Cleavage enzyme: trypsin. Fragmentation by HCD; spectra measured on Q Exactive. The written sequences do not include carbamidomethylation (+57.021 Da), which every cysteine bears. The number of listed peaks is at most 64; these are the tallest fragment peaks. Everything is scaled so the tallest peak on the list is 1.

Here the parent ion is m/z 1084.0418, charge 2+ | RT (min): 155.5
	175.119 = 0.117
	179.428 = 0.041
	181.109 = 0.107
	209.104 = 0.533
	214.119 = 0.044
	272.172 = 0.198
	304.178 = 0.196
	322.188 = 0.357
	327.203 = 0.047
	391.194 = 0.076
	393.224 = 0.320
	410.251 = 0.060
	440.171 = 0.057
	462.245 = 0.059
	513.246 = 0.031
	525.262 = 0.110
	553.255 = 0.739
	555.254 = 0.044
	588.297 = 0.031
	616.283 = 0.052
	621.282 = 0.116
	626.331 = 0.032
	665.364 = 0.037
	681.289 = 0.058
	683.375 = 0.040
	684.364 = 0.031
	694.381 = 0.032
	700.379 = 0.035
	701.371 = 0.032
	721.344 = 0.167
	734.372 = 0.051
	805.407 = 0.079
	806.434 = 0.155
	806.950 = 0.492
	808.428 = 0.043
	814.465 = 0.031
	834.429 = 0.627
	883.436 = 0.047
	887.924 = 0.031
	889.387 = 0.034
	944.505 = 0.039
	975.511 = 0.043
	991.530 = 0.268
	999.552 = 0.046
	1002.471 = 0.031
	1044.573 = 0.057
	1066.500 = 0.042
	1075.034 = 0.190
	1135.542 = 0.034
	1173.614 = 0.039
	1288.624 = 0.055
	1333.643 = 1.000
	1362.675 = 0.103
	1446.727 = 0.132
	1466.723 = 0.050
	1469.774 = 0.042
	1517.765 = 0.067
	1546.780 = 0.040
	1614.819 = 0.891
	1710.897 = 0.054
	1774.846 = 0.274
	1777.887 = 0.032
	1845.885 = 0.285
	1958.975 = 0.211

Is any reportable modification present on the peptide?
No, nothing to report.

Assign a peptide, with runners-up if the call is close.
* HAIACPALPTCGLAITESER 99%

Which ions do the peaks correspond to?
1333.643 = y12+, 1614.819 = y15+, 553.255 = b5+, 834.429 = b8+, 209.104 = b2+, 322.188 = b3+, 393.224 = b4+, 1845.885 = y17+, 1774.846 = y16+, 1958.975 = y18+, 304.178 = b3-H2O+, 1075.034 = prec-H2O++, 721.344 = b7+, 806.434 = a8+, 1446.727 = y13+, 175.119 = y1+, 621.282 = y5+, 525.262 = a5+, 181.109 = a2+, 1362.675 = b13+, 805.407 = y7+, 391.194 = y3+, 1517.765 = y14+, 734.372 = y6+, 975.511 = y9+, 1546.780 = b15+, 1135.542 = y10+, 887.924 = y16++

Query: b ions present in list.
b2, b3, b4, b5, b7, b8, b13 and b15.

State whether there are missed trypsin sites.
No missed cleavages.

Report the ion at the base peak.
m/z 1333.643 represents y12+, namely the last 12 residues (PTCGLAITESER), charge 1+.

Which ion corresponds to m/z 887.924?
m/z 887.924 corresponds to y16++, i.e. the last 16 residues (CPALPTCGLAITESER), charge 2+.